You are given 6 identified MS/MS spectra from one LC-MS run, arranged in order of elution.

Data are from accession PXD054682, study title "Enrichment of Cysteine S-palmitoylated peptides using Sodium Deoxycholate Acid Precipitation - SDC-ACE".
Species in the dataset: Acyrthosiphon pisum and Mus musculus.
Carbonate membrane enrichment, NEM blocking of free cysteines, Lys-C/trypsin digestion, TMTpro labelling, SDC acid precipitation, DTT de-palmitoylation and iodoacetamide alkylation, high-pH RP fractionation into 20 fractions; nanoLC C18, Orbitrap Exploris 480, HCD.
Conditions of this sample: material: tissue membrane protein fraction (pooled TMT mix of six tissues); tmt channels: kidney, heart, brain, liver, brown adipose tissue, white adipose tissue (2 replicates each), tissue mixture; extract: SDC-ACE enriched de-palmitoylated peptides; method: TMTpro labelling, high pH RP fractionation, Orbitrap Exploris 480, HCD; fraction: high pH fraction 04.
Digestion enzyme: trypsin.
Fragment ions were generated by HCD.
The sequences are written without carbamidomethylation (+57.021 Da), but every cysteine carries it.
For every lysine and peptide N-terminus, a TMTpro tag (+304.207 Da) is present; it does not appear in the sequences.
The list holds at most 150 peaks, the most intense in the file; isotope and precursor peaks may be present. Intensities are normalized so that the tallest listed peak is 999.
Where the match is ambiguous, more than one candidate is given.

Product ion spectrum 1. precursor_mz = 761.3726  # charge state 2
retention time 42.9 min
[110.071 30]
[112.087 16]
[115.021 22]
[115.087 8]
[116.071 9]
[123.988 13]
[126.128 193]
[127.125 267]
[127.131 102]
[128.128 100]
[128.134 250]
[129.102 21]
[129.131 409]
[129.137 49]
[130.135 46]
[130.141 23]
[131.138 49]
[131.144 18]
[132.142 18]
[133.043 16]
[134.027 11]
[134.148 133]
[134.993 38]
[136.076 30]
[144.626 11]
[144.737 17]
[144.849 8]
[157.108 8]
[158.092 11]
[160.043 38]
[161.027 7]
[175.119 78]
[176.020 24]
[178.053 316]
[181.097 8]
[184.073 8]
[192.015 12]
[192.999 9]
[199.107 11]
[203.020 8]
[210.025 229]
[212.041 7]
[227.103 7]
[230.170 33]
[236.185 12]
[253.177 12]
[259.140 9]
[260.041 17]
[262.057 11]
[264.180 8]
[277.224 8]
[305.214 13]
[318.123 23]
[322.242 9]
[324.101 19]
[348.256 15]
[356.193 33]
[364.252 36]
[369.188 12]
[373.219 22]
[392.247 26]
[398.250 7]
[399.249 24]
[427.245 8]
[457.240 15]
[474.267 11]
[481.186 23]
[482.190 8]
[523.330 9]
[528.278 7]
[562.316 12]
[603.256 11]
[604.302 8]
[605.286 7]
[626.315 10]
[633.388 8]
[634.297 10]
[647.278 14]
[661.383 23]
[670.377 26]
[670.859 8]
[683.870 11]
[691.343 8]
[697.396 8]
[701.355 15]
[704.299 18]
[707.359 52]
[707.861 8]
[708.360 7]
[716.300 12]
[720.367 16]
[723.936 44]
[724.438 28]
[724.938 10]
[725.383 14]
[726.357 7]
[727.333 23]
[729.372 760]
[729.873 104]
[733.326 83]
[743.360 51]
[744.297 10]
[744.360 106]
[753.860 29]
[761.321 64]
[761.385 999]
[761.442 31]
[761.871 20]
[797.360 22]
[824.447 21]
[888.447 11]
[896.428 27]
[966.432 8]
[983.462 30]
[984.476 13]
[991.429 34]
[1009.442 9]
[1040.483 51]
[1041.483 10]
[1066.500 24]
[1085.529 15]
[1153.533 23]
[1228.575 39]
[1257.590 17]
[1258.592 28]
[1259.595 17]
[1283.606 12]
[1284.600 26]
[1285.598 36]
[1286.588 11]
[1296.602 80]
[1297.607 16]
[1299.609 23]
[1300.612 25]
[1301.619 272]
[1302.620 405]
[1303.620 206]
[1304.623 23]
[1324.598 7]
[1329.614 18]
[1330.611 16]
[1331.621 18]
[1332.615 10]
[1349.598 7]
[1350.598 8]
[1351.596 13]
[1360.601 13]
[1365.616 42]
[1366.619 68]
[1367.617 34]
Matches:
#1 SM[Oxidation]SVYCTPTR, 0.90
Molecular formula: C57[13C]7H105N15[15N]2O21S2 | Cleavages seen: 8 of 9 | Precursor neutral mass: 1520.731 Da
What each peak is:
Imm-R-NH3 112.087
tag reporter 126.128
tag reporter 127.125
tag reporter 127.131
tag reporter 128.128
tag reporter 128.134
tag reporter 129.131
tag reporter 129.137
tag reporter 130.135
tag reporter 130.141
tag reporter 131.138
tag reporter 131.144
tag reporter 132.142
Imm-C(cam) 133.043
tag reporter 134.148
Imm-Y 136.076
y1-H2O 157.108
y1-NH3 158.092
y1 175.119
y2-NH3 259.140
tag ion 305.214
y3-NH3 356.193
a1 364.252
y3 373.219
b1 392.247
y4-NH3 457.240
y4 474.267
b3-CH4SO 562.316
b3 626.315
y5 634.297
b4-CH4SO 661.383
b4 725.383
precursor-CH4SO++ 729.372
precursor-CH4SO++ isotope 729.873
y6 797.360
b5-CH4SO 824.447
b5 888.447
y7 896.428
y8-NH3 966.432
y8 983.462
b6-CH4SO 984.476
y9-CH4SO 1066.500
b7-CH4SO 1085.529
b8-H2O 1228.575
b9-H2O 1329.614
b9-H2O isotope 1330.611
b9-H2O 2nd isotope 1331.621
b9-H2O 3rd isotope 1332.615

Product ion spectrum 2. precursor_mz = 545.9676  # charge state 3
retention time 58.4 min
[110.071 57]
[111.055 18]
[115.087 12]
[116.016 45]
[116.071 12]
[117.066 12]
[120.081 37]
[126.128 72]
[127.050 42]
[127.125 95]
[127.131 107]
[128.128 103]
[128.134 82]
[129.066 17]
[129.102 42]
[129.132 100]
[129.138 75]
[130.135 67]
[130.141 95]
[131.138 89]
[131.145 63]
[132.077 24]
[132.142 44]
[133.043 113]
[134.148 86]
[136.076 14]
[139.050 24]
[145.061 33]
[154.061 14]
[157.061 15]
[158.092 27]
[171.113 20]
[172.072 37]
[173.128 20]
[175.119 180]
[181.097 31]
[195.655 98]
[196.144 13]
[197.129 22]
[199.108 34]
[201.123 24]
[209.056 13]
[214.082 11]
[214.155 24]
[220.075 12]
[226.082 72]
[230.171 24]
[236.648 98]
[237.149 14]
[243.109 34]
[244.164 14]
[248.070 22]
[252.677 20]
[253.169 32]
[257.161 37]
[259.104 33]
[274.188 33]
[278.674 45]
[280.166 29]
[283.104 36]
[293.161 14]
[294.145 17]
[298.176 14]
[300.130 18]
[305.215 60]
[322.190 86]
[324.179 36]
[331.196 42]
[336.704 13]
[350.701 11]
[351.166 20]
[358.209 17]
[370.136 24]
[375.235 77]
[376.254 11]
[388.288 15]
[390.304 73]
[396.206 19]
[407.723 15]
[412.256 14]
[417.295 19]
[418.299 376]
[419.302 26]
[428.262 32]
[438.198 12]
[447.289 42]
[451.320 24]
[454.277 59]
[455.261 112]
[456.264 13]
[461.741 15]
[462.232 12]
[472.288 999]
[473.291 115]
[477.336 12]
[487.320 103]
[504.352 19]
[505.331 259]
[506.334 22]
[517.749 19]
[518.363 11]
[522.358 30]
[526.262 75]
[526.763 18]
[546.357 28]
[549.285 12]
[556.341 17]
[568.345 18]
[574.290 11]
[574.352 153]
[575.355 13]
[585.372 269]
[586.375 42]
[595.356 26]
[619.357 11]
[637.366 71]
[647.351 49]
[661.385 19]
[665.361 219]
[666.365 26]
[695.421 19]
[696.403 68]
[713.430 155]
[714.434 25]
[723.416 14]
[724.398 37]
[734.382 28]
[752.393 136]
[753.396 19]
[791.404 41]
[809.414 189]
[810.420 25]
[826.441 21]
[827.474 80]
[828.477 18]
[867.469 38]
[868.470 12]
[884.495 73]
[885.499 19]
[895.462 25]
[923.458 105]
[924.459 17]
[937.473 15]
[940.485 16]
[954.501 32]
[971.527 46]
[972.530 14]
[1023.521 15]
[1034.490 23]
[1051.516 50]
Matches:
#1 ISCSGNQLPTVR, 0.99
Molecular formula: C62[13C]7H119N19[15N]2O22S | Cleavages seen: 11 of 11 | Precursor neutral mass: 1634.881 Da
What each peak is:
int(SG-CO) 117.066
tag reporter 126.128
int(SG-H2O) 127.050
tag reporter 127.125
tag reporter 127.131
tag reporter 128.128
tag reporter 128.134
tag reporter 129.132
tag reporter 129.138
tag reporter 130.135
tag reporter 130.141
tag reporter 131.138
tag reporter 131.145
tag reporter 132.142
Imm-C(cam) 133.043
tag reporter 134.148
int(SG) 145.061
y1-NH3 158.092
int(PT-CO) 171.113
int(GN) 172.072
int(TV-CO) 173.128
y1 175.119
int(PT-H2O) 181.097
int(PT) 199.108
int(TV) 201.123
int(SC-CO) 220.075
y4++ 236.648
y4++ isotope 237.149
int(NQ) 243.109
int(SC) 248.070
y2-NH3 257.161
int(SGN) 259.104
y2 274.188
int(PTV-H2O) 280.166
int(PTV) 298.176
int(GNQ) 300.130
tag ion 305.215
y3-NH3 358.209
y3 375.235
a1 390.304
b1 418.299
b1 isotope 419.302
y4-H2O 454.277
y4-NH3 455.261
y4-NH3 isotope 456.264
y4 472.288
y4 isotope 473.291
a2 477.336
b2-H2O 487.320
b2 505.331
b2 isotope 506.334
y5-NH3 568.345
y5 585.372
y5 isotope 586.375
a3 637.366
b3-H2O 647.351
b3 665.361
b3 isotope 666.365
y6-H2O 695.421
y6-NH3 696.403
y6 713.430
y6 isotope 714.434
a4 724.398
b4-H2O 734.382
b4 752.393
b4 isotope 753.396
b5-H2O 791.404
b5 809.414
b5 isotope 810.420
y7 827.474
y7 isotope 828.477
y8-NH3 867.469
y8-NH3 isotope 868.470
y8 884.495
y8 isotope 885.499
a6 895.462
b6 923.458
b6 isotope 924.459
y9-NH3 954.501
y9 971.527
y9 isotope 972.530
a7 1023.521
b7-NH3 1034.490
b7 1051.516

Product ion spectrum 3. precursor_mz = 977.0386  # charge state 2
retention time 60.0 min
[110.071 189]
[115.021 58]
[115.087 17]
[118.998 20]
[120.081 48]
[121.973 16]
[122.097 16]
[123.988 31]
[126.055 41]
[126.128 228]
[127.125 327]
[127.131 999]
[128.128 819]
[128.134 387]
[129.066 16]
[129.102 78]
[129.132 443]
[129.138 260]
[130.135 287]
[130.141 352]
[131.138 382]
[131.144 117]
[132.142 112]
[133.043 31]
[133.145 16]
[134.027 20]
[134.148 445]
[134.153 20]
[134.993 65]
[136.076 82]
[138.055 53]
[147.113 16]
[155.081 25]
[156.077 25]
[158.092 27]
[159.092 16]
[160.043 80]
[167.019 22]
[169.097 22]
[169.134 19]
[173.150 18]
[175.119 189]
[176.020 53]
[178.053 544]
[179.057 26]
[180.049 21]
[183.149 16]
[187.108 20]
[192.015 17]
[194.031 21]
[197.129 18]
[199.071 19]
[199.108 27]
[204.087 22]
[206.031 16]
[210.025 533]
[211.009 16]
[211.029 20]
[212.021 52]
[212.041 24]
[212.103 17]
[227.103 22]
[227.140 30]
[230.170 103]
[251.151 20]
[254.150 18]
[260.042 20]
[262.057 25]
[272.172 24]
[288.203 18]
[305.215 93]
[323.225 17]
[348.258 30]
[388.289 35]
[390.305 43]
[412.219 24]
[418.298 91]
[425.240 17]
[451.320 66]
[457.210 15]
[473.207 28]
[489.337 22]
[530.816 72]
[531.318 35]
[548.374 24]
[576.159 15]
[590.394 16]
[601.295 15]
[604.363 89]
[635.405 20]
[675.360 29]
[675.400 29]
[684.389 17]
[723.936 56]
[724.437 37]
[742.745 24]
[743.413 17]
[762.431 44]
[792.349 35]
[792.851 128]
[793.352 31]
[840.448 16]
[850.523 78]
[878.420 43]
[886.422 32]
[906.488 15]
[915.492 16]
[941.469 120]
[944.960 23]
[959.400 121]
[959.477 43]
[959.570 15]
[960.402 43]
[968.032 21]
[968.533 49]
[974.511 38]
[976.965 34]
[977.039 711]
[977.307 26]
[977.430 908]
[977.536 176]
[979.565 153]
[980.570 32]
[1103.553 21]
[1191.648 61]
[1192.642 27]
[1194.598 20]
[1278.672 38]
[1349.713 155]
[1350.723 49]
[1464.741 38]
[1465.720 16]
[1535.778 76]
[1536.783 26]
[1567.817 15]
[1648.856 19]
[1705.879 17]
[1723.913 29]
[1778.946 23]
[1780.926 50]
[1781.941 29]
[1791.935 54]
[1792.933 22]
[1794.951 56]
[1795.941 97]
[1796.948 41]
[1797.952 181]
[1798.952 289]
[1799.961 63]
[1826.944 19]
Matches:
#1 IADASPDEGWKR, 0.99
Molecular formula: C74[13C]14H139N19[15N]4O26 | Cleavages seen: 8 of 11 | Precursor neutral mass: 1952.063 Da
What each peak is:
tag reporter 126.128
tag reporter 127.125
tag reporter 127.131
tag reporter 128.128
tag reporter 128.134
tag reporter 129.132
tag reporter 129.138
tag reporter 130.135
tag reporter 130.141
tag reporter 131.138
tag reporter 131.144
tag reporter 132.142
tag reporter 133.145
tag reporter 134.148
tag reporter 134.153
y1-NH3 158.092
Imm-W 159.092
y1 175.119
tag ion 305.215
a1 390.305
b1 418.298
b2 489.337
y2-NH3 590.394
b3 604.363
y9++ 675.360
b4 675.400
b5 762.431
y4 850.523
precursor-H2O++ 968.032
precursor-NH3++ 968.533
b7 974.511
precursor++ 977.039
precursor++ isotope 977.536
y5 979.565
y5 isotope 980.570
b8 1103.553
y7 1191.648
y7 isotope 1192.642
y8 1278.672
y9 1349.713
y9 isotope 1350.723
y10 1464.741
y11 1535.778
y11 isotope 1536.783
b11 1778.946

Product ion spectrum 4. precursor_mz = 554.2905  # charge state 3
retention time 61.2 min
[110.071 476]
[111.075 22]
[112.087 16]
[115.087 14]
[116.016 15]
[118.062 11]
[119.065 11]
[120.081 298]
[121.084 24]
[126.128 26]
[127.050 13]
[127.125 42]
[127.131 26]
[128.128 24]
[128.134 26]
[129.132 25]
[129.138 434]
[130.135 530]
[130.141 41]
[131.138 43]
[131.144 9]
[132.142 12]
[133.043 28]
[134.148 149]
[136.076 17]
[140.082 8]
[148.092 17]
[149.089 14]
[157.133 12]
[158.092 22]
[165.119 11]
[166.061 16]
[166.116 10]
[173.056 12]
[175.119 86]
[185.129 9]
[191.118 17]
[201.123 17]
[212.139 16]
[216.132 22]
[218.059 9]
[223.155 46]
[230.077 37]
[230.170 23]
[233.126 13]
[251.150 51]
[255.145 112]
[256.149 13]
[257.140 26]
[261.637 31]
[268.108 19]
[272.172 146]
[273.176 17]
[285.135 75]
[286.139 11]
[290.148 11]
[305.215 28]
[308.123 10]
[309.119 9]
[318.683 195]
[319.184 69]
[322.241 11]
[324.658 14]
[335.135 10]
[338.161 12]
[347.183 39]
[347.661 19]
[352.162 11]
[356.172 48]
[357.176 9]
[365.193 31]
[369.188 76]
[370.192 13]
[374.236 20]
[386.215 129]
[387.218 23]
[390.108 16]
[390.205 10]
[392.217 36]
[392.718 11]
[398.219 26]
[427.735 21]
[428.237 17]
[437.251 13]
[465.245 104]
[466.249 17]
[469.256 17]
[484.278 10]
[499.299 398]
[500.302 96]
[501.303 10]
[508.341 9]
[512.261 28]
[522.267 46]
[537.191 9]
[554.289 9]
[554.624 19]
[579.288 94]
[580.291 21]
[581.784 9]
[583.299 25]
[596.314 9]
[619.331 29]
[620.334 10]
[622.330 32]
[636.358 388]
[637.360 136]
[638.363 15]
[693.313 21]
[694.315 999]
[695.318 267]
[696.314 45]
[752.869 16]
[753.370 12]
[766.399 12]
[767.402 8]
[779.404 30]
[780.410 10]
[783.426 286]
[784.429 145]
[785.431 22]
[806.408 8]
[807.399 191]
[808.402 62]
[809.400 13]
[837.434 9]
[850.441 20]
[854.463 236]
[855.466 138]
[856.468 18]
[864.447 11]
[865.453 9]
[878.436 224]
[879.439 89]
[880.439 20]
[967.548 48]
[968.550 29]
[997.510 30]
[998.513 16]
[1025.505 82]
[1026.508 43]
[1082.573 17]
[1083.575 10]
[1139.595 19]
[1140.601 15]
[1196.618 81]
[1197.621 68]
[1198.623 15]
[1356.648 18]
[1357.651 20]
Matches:
#1 CGGDIAFHLNPR, 0.99
Molecular formula: C66[13C]7H114N20[15N]2O20S | Cleavages seen: 11 of 11 | Precursor neutral mass: 1659.850 Da
What each peak is:
Imm-H 110.071
Imm-H isotope 111.075
Imm-R-NH3 112.087
Imm-F 120.081
Imm-F isotope 121.084
tag reporter 126.128
tag reporter 127.125
tag reporter 127.131
tag reporter 128.128
tag reporter 128.134
tag reporter 129.132
tag reporter 129.138
tag reporter 130.135
tag reporter 130.141
tag reporter 131.138
tag reporter 131.144
tag reporter 132.142
Imm-C(cam) 133.043
tag reporter 134.148
int(IA-CO) 157.133
y1-NH3 158.092
int(GD) 173.056
y1 175.119
int(IA) 185.129
int(HL-CO) 223.155
int(GGD) 230.077
int(HL) 251.150
y2-NH3 255.145
y2-NH3 isotope 256.149
int(FH-CO) 257.140
y2 272.172
y2 isotope 273.176
int(FH) 285.135
int(GDI) 286.139
tag ion 305.215
y5++ 318.683
y5++ isotope 319.184
int(AFH) 356.172
int(GDIA) 357.176
int(HLN) 365.193
y3-NH3 369.188
y3-NH3 isotope 370.192
y3 386.215
y3 isotope 387.218
y6++ 392.217
y6++ isotope 392.718
int(FHL) 398.219
y7++ 427.735
y7++ isotope 428.237
a1 437.251
b1 465.245
b1 isotope 466.249
int(IAFH) 469.256
y8++ 484.278
y4 499.299
y4 isotope 500.302
y4 2nd isotope 501.303
int(FHLN) 512.261
b2 522.267
precursor+++ 554.289
b3 579.288
b3 isotope 580.291
b8++ 581.784
y5-NH3 619.331
y5-NH3 isotope 620.334
y5 636.358
y5 isotope 637.360
y5 2nd isotope 638.363
b4 694.315
b4 isotope 695.318
y6-NH3 766.399
y6-NH3 isotope 767.402
a5 779.404
a5 isotope 780.410
y6 783.426
y6 isotope 784.429
y6 2nd isotope 785.431
b5 807.399
b5 isotope 808.402
b5 2nd isotope 809.400
y7-NH3 837.434
a6 850.441
y7 854.463
y7 isotope 855.466
y7 2nd isotope 856.468
b6 878.436
b6 isotope 879.439
b6 2nd isotope 880.439
y8 967.548
y8 isotope 968.550
a7 997.510
a7 isotope 998.513
b7 1025.505
b7 isotope 1026.508
y9 1082.573
y9 isotope 1083.575
y10 1139.595
y10 isotope 1140.601
y11 1196.618
y11 isotope 1197.621
y11 2nd isotope 1198.623

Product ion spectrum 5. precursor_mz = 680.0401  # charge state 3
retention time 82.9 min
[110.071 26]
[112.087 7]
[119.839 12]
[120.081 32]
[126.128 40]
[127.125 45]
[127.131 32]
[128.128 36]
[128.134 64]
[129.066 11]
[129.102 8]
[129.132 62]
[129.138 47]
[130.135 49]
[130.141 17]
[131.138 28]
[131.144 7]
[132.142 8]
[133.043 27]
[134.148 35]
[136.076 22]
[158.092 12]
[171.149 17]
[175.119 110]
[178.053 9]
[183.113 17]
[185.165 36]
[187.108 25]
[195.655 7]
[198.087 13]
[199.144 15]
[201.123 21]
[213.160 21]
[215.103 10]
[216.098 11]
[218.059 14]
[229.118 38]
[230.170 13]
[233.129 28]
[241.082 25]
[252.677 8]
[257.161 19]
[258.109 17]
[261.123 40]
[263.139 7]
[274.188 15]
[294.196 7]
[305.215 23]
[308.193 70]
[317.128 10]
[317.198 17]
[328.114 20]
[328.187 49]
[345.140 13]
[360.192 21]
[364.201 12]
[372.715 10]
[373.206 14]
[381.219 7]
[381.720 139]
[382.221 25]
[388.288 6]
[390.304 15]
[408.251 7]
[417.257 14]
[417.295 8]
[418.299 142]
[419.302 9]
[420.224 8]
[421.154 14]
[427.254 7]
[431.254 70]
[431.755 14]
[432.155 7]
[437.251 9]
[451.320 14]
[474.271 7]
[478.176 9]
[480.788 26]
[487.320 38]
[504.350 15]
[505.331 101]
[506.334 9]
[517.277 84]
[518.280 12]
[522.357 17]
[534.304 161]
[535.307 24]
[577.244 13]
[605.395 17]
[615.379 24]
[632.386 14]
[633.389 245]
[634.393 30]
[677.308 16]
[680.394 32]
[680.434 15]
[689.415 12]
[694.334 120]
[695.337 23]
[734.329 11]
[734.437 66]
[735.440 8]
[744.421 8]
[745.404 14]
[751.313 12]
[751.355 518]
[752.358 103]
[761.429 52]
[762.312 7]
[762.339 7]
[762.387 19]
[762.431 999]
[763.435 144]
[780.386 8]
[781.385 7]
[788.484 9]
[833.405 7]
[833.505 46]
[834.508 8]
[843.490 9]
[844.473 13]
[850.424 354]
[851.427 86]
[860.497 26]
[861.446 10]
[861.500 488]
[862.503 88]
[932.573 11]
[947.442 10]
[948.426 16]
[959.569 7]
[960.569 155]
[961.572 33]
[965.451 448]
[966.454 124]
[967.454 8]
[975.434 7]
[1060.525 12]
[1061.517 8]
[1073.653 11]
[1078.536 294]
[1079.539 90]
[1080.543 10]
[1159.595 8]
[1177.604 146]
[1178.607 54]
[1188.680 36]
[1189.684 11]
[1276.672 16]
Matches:
#1 LSQEVVLDVGCPYVR, 0.99
Molecular formula: C84[13C]7H149N21[15N]2O27S | Cleavages seen: 14 of 14 | Precursor neutral mass: 2037.098 Da
What each peak is:
Imm-R-NH3 112.087
tag reporter 126.128
tag reporter 127.125
tag reporter 127.131
tag reporter 128.128
tag reporter 128.134
tag reporter 129.132
tag reporter 129.138
tag reporter 130.135
tag reporter 130.141
tag reporter 131.138
tag reporter 131.144
tag reporter 132.142
Imm-C(cam) 133.043
tag reporter 134.148
Imm-Y 136.076
y1-NH3 158.092
int(VV-CO) 171.149
y1 175.119
int(VL-CO) 185.165
int(DV-CO) 187.108
int(SQ-H2O) 198.087
int(VV) 199.144
int(EV-CO) 201.123
int(VL) 213.160
int(DV) 215.103
int(SQ) 216.098
int(GC) 218.059
int(EV) 229.118
int(PY-CO) 233.129
y2-NH3 257.161
int(QE) 258.109
int(PY) 261.123
int(YV) 263.139
y2 274.188
tag ion 305.215
int(VGC) 317.128
int(EVV) 328.187
int(SQE) 345.140
int(PYV) 360.192
a1 390.304
b1 418.299
b1 isotope 419.302
y3-NH3 420.224
int(CPY) 421.154
int(VVLD) 427.254
int(DVGC) 432.155
y3 437.251
int(GCPY) 478.176
b2-H2O 487.320
b2 505.331
b2 isotope 506.334
y4-NH3 517.277
y4-NH3 isotope 518.280
y4 534.304
y4 isotope 535.307
a3 605.395
b3-H2O 615.379
b3 633.389
b3 isotope 634.393
y5-NH3 677.308
y5 694.334
y5 isotope 695.337
y6-NH3 734.329
a4 734.437
a4 isotope 735.440
b4-H2O 744.421
b4-NH3 745.404
y6 751.355
y6 isotope 752.358
b4 762.431
b4 isotope 763.435
y7-NH3 833.405
a5 833.505
a5 isotope 834.508
b5-H2O 843.490
b5-NH3 844.473
y7 850.424
y7 isotope 851.427
b5 861.500
b5 isotope 862.503
a6 932.573
y8-H2O 947.442
y8-NH3 948.426
b6 960.569
b6 isotope 961.572
y8 965.451
y8 isotope 966.454
y8 2nd isotope 967.454
y9-H2O 1060.525
b7 1073.653
y9 1078.536
y9 isotope 1079.539
y9 2nd isotope 1080.543
y10-H2O 1159.595
y10 1177.604
y10 isotope 1178.607
b8 1188.680
b8 isotope 1189.684
y11 1276.672

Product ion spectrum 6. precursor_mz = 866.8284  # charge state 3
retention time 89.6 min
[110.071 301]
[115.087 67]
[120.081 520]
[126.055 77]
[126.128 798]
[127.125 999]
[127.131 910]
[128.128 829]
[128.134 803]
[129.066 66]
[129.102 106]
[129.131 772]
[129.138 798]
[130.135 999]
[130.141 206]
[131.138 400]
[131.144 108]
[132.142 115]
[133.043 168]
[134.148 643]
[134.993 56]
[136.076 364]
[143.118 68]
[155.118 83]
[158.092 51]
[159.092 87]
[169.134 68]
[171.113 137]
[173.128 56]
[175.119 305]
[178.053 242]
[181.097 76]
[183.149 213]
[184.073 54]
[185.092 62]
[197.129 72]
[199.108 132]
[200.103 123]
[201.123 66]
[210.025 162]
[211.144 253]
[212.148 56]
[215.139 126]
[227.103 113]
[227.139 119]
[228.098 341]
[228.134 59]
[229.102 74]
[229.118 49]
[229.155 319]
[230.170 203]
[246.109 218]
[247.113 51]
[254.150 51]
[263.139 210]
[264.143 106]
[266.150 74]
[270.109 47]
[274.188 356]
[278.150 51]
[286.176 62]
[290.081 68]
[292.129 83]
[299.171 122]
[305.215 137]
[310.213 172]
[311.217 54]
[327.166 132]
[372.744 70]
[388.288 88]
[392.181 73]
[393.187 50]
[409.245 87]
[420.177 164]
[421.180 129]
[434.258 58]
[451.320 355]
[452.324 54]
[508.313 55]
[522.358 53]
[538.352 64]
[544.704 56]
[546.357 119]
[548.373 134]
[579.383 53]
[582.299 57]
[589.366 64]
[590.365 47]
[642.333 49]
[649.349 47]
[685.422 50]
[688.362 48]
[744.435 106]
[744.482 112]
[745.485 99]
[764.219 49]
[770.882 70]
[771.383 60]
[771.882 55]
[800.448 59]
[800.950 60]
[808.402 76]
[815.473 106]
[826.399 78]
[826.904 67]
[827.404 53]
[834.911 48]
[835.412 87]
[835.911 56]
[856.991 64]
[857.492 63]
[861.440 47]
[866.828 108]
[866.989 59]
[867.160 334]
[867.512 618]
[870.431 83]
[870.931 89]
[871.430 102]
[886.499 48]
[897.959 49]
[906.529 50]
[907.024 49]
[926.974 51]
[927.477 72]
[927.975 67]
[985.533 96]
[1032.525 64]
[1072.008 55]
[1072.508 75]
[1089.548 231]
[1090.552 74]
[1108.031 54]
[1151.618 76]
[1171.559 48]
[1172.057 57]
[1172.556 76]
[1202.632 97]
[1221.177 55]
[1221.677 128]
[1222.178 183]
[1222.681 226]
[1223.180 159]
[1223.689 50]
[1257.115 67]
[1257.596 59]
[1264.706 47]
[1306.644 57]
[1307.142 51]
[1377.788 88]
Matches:
#1 ESQFLKEELVVAVEDVR, 0.90
Molecular formula: C104[13C]14H194N24[15N]4O36 | Cleavages seen: 8 of 16 | Precursor neutral mass: 2597.463 Da
What each peak is:
Imm-F 120.081
tag reporter 126.128
tag reporter 127.125
tag reporter 127.131
tag reporter 128.128
tag reporter 128.134
tag reporter 129.131
tag reporter 129.138
tag reporter 130.135
tag reporter 130.141
tag reporter 131.138
tag reporter 131.144
tag reporter 132.142
tag reporter 134.148
y1-NH3 158.092
y1 175.119
y2 274.188
tag ion 305.215
b1 434.258
b3 649.349
y6 688.362
b8++ 800.448
b8++ isotope 800.950
b9++ 856.991
b9++ isotope 857.492
precursor+++ 866.828
y8 886.499
b10++ 906.529
b10++ isotope 907.024